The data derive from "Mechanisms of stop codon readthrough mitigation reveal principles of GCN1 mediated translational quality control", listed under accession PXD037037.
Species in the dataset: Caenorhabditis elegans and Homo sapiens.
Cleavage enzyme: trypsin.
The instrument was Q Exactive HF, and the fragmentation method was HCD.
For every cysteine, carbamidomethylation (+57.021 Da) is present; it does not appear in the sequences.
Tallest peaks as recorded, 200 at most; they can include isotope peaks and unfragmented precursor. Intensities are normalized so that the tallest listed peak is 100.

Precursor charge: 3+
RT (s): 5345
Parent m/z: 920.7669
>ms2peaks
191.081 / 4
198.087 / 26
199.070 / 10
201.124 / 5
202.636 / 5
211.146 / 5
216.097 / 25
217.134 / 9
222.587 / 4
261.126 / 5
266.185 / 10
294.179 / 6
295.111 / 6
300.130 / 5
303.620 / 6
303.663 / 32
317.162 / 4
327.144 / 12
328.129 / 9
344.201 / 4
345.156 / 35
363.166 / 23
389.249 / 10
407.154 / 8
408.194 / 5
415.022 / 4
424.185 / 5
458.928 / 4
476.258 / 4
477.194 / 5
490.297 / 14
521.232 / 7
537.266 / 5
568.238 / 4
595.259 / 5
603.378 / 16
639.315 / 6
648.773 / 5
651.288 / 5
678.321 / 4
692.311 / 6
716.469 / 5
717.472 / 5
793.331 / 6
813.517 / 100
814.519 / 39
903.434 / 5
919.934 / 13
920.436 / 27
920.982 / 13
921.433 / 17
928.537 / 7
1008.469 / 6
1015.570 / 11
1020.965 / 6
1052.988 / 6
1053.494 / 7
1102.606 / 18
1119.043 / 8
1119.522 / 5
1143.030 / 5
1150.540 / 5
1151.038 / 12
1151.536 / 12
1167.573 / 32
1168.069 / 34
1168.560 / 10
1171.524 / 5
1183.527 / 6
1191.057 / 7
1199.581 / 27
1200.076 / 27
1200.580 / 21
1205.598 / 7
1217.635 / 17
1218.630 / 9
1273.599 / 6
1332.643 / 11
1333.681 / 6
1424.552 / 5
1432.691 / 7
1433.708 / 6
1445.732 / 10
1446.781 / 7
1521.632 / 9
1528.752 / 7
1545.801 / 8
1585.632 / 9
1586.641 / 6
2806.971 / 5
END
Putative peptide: QSFPPVCTHNM(ox)LDDSSDPILTTIR - almost certain
Mods: oxidation on M11
Chemical formula: C117H186N32O41S2
Monoisotopic mass: 2759.2895 Da
Mass error: -3.8 ppm
Share of listed intensity explained: 60%
Bond coverage: 15 of 23
From protein: Glycogen [starch] synthase, muscle (GYS1, P13807)
Position in protein: 438-461
Taxon: Homo sapiens
Measured neutral mass: 2759.279 Da
Annotated peaks:
813.517 y7
814.519 y7+i
345.156 b3-H2O
1168.069 y21-CH4SO(2+)+i
1167.573 y21-CH4SO(2+)
1199.581 y21(2+)
1200.076 y21(2+)+i
198.087 b2-H2O
216.097 b2
363.166 b3
1200.580 y21(2+)+2i
1102.606 y10
1217.635 y11
603.378 y5
490.297 y4
1151.536 y20(2+)+i
1151.038 y20(2+)
1332.643 y12
1015.570 y9
199.070 b2-NH3
389.249 y3
1445.732 y13
1218.630 y11+i
1119.043 y20-CH4SO(2+)
1191.057 y21-NH3(2+)
928.537 y8
1053.494 y18(2+)+i
1052.988 y18(2+)
692.311 PPVCTH internal
294.179 PPV internal
639.315 b6-NH3
716.469 y6
211.146 PI internal
261.126 M(ox)L internal